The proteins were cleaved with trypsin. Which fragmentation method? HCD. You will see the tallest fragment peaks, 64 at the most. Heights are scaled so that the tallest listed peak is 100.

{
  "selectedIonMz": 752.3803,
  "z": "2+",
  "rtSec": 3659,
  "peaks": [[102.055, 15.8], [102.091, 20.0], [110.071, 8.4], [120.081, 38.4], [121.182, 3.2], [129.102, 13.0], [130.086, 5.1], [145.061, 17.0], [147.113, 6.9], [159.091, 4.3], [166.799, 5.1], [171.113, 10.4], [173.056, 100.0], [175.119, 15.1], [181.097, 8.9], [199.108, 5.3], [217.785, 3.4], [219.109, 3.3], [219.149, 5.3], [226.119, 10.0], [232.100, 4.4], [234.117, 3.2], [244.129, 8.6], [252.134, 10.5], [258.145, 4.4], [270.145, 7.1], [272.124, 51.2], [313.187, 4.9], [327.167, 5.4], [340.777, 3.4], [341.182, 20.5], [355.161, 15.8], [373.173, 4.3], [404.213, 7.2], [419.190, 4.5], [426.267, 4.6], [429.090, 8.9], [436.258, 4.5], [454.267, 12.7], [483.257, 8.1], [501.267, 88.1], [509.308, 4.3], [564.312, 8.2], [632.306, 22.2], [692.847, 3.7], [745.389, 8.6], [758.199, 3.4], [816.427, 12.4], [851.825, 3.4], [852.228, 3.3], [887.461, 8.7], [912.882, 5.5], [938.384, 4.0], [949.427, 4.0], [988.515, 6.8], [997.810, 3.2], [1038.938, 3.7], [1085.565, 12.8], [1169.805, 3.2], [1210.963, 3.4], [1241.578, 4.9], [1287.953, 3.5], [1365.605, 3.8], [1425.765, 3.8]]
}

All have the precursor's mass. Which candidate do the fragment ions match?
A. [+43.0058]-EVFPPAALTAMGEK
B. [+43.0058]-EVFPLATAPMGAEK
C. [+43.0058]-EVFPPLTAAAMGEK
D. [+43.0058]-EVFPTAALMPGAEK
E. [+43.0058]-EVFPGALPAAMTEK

D

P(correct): 99%
Fragment annotation: 102.055 imm(E) | 120.081 imm(F) | 129.102 y1-H2O | 130.086 y1-NH3 | 145.061 a1 | 147.113 y1 | 171.113 internal PT-CO | 173.056 b1 | 181.097 internal PT-H2O | 199.108 internal PT | 226.119 internal PGA | 244.129 a2 | 252.134 internal PTA-H2O | 258.145 y2-H2O | 270.145 internal PTA | 272.124 b2 | 341.182 internal PTAA | 355.161 internal PGAE | 404.213 y4 | 419.190 b3 | 454.267 internal PTAAL | 483.257 y5-H2O | 501.267 y5 | 632.306 y6 | 745.389 y7 | 816.427 y8 | 887.461 y9 | 988.515 y10 | 1085.565 y11